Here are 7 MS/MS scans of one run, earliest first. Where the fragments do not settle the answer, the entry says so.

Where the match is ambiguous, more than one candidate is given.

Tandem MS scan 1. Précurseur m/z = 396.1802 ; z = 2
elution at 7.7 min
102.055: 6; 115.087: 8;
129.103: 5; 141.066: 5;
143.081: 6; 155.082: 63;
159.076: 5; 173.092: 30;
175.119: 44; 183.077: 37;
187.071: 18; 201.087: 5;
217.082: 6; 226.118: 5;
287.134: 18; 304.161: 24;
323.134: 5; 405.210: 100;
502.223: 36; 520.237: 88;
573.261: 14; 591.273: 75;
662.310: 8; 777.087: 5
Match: EAADTER
ID confidence: high
Monoisotopic mass: 790.3457 Da | Precursor mass error: +0.2 ppm | Matched intensity: 86% | Residues the ladder does not order: none
Peak labels:
m/z 175.119: y1
m/z 304.161: y2
m/z 405.210: y3
m/z 520.237: y4
m/z 591.273: y5
m/z 662.310: y6
m/z 201.087: b2
m/z 287.134: y2-NH3
m/z 502.223: y4-H2O
m/z 573.261: y5-H2O
m/z 183.077: b2-H2O
m/z 102.055: a1
m/z 173.092: a2
m/z 115.087: internal AA-CO
m/z 143.081: internal AA
m/z 159.076: internal AD-CO
m/z 187.071: internal AD
m/z 217.082: internal DT

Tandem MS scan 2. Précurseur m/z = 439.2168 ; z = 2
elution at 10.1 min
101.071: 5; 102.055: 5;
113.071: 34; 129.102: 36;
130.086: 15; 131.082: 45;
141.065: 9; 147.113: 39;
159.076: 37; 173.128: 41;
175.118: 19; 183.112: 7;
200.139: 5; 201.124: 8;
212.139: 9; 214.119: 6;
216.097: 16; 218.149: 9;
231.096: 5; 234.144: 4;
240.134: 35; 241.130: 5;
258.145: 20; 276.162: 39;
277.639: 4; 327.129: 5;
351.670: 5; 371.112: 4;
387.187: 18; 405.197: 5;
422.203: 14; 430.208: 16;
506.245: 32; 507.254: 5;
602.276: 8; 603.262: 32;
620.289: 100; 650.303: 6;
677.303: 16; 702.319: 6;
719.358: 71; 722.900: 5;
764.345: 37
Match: GTVNTEEK
ID confidence: high
Monoisotopic mass: 876.4189 Da | Precursor mass error: +0.2 ppm | Matched intensity: 73% | Residues the ladder does not order: G1-T2
Peak labels:
m/z 147.113: y1
m/z 405.197: y3
m/z 506.245: y4
m/z 620.289: y5
m/z 719.358: y6
m/z 159.076: b2
m/z 258.145: b3
m/z 602.276: b6
m/z 129.102: y1-H2O
m/z 130.086: y1-NH3
m/z 387.187: y3-H2O
m/z 603.262: y5-NH3
m/z 351.670: y6-NH3++
m/z 141.065: b2-H2O
m/z 240.134: b3-H2O
m/z 131.082: a2
m/z 430.208: prec-H2O++
m/z 173.128: internal TV-CO
m/z 183.112: internal TV-H2O
m/z 201.124: internal TV
m/z 214.119: internal VN
m/z 216.097: internal NT
m/z 231.096: internal TE
m/z 102.055: imm(E)

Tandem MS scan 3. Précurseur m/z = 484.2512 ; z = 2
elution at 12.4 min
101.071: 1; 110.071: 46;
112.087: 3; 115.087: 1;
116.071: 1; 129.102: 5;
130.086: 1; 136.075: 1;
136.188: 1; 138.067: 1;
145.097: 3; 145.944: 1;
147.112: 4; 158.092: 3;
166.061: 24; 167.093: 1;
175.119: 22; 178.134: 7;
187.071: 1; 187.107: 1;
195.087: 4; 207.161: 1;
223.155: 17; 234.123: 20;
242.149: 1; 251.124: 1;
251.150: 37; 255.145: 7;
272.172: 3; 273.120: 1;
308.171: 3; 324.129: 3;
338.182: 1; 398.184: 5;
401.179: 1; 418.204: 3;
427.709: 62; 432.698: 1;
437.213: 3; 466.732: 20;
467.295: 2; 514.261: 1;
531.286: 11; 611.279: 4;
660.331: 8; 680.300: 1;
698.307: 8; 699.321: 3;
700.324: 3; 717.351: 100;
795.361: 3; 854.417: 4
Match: LHGELQDR
ID confidence: high
Monoisotopic mass: 966.4883 Da | Precursor mass error: -0.5 ppm | Matched intensity: 72% | Residues the ladder does not order: Q6-D7
Peak labels:
m/z 175.119: y1
m/z 418.204: y3
m/z 531.286: y4
m/z 660.331: y5
m/z 717.351: y6
m/z 854.417: y7
m/z 427.709: y7++
m/z 251.150: b2
m/z 308.171: b3
m/z 437.213: b4
m/z 158.092: y1-NH3
m/z 273.120: y2-NH3
m/z 401.179: y3-NH3
m/z 514.261: y4-NH3
m/z 700.324: y6-NH3
m/z 223.155: a2
m/z 167.093: internal HG-CO
m/z 187.071: internal GE
m/z 195.087: internal HG
m/z 242.149: internal LQ
m/z 324.129: internal HGE
m/z 101.071: imm(Q)
m/z 110.071: imm(H)
m/z 112.087: imm(R-NH3)

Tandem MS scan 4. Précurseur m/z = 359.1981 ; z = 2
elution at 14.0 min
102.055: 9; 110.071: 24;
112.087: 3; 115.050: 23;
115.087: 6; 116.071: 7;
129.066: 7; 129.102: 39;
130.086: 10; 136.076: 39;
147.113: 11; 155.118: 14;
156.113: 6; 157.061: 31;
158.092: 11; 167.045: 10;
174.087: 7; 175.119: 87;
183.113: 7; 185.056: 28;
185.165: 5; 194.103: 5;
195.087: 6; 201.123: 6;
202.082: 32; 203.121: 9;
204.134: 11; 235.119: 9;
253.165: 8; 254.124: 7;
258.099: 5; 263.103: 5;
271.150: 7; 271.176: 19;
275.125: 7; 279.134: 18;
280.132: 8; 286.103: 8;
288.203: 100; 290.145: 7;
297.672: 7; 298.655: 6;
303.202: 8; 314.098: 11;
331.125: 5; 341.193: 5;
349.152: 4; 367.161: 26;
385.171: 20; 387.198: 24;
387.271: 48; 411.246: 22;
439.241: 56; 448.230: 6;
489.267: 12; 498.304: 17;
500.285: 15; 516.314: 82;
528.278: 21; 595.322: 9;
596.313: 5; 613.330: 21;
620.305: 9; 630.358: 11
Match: no reliable match

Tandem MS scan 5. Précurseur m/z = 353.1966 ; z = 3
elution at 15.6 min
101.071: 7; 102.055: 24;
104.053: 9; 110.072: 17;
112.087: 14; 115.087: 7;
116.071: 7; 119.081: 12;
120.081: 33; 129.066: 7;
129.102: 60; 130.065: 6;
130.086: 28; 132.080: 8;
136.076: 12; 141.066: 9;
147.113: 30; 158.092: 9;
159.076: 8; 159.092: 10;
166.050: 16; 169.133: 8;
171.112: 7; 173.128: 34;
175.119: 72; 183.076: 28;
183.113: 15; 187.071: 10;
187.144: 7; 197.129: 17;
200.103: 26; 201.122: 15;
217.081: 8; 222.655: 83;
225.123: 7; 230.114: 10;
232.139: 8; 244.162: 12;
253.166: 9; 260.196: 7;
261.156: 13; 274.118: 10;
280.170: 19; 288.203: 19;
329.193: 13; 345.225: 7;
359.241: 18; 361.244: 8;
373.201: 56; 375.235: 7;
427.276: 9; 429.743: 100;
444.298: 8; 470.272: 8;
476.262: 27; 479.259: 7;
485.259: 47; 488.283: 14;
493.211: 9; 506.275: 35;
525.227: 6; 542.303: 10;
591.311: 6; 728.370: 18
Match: AQLGEDIRR
ID confidence: high
Monoisotopic mass: 1056.5676 Da | Precursor mass error: +0.3 ppm | Matched intensity: 46% | Residues the ladder does not order: A1-Q2, G4-E5, I7-R8
Peak labels:
m/z 175.119: y1
m/z 222.655: y3++
m/z 280.170: y4++
m/z 373.201: y6++
m/z 429.743: y7++
m/z 200.103: b2
m/z 158.092: y1-NH3
m/z 427.276: y3-NH3
m/z 542.303: y4-NH3
m/z 728.370: y6-NH3
m/z 485.259: y8-NH3++
m/z 183.076: b2-NH3
m/z 159.076: internal GE-CO
m/z 171.112: internal LG
m/z 187.071: internal GE
m/z 101.071: imm(Q)
m/z 102.055: imm(E)
m/z 112.087: imm(R-NH3)

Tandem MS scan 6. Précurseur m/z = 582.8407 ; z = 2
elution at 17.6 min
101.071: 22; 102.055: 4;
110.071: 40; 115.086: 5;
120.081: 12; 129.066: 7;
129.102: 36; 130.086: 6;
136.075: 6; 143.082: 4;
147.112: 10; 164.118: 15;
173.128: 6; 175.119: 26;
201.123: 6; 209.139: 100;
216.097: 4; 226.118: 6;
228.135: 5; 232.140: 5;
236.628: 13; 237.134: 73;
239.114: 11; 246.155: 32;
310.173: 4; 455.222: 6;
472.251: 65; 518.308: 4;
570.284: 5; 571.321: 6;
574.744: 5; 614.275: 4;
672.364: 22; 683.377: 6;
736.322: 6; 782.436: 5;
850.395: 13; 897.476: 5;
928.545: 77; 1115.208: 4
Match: unidentified

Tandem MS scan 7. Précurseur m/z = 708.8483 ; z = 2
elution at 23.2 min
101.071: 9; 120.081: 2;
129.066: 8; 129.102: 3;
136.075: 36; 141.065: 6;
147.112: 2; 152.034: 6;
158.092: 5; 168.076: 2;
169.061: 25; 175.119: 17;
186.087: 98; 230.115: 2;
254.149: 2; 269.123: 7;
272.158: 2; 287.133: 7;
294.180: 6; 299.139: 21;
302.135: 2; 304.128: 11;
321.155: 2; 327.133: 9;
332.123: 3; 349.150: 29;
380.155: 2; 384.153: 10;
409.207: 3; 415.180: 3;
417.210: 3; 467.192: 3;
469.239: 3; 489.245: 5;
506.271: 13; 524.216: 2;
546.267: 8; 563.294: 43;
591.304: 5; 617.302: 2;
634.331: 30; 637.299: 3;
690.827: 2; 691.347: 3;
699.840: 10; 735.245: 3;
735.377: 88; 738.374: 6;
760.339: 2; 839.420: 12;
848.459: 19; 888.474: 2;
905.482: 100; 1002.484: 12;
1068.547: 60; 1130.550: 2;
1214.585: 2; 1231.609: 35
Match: no peptide assigned

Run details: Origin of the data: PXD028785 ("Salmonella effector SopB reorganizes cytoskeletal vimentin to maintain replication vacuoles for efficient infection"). Biological source: Homo sapiens. The study asks how the Salmonella Typhimurium effector SopB reorganizes host vimentin around Salmonella-containing vacuoles. Vimentin was immunoprecipitated from mock-treated and Salmonella-infected human epithelial cells, and the co-precipitated host and bacterial proteins were identified by LC-MS/MS. Sample conditions: material: cell lysate; extract: anti-vimentin immunoprecipitation. The proteins were cleaved with trypsin. Fragmentation was carried out by HCD, with Q Exactive HF as the instrument.